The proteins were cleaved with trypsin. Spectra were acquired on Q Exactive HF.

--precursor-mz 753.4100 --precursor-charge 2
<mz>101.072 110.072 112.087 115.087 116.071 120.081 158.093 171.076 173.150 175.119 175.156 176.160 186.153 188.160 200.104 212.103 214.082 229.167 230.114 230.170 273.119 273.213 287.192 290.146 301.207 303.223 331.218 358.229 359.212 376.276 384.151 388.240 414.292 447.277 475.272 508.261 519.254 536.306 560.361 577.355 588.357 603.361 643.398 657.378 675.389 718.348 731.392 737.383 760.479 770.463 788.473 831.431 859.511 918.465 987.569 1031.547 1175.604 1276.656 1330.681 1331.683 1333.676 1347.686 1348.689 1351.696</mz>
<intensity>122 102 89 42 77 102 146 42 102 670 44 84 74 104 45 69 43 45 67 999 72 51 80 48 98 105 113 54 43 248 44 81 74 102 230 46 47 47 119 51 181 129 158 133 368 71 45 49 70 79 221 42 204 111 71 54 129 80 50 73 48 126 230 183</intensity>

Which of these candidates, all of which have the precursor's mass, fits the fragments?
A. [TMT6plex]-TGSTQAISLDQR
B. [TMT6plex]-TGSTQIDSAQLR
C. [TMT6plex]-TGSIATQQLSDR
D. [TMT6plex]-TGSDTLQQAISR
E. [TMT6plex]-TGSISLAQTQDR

It is E, [TMT6plex]-TGSISLAQTQDR.

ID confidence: high
Fragment annotation: 101.07 imm(Q); 112.09 imm(R-NH3); 158.09 y1-NH3; 175.12 y1; 200.10 internal AQ; 212.10 internal QT-H2O; 230.11 internal QT; 230.17 tag ion; 273.12 y2-NH3; 290.15 y2; 303.22 a1; 331.22 b1; 388.24 b2; 447.28 a3; 475.27 b3; 519.25 y4; 560.36 a4; 588.36 b4; 657.38 b5-H2O; 675.39 b5; 718.35 y6; 760.48 a6; 770.46 b6-H2O; 788.47 b6; 831.43 y7; 859.51 b7; 918.47 y8; 987.57 b8; 1031.55 y9; 1175.60 y11